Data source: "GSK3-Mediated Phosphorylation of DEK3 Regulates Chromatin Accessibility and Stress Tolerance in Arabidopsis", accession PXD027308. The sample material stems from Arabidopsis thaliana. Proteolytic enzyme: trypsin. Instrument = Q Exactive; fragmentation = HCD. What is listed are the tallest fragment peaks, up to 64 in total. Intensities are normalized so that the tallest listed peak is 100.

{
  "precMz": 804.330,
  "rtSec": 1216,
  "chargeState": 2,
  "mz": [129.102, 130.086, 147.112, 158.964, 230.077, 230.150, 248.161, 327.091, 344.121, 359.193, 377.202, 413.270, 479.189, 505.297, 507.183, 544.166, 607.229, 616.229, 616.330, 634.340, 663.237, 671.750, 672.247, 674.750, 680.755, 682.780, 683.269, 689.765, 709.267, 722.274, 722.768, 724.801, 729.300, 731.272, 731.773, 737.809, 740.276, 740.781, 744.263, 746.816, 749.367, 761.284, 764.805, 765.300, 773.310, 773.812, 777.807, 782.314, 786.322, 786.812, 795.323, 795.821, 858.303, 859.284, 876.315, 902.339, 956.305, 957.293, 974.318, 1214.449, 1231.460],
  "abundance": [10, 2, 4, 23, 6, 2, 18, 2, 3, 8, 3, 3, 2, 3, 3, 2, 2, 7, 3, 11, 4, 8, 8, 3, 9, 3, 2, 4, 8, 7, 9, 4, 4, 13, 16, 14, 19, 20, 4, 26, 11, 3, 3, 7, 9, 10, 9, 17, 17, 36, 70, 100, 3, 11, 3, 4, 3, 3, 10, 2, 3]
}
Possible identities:
1. DNNYAKDDEKETK with a calcium ion in place of two protons (+37.947 Da) (unlocalised) 0.90
Observed mass: 1606.645 Da
Fragment matches:
129.102 y1-H2O
130.086 y1-NH3
147.112 y1
230.077 b2
230.150 y2-H2O
248.161 y2
327.091 b3-NH3
344.121 b3
359.193 y3-H2O
377.202 y3
479.189 a4
505.297 y4
507.183 b4
607.229 b10-H2O^2+
616.229 b10^2+
616.330 y5-H2O
634.340 y5
671.750 b11-H2O^2+
672.247 b11-NH3^2+
680.755 b11^2+
722.274 b12-H2O^2+
722.768 b12-NH3^2+
731.272 b12^2+
731.773 b12^2+ iso1
737.809 y12-H2O^2+
746.816 y12^2+
749.367 y6
795.323 precursor-H2O^2+
795.821 precursor-NH3^2+
859.284 b7
902.339 y7
956.305 b8-H2O
957.293 b8-NH3
974.318 b8
1231.460 b10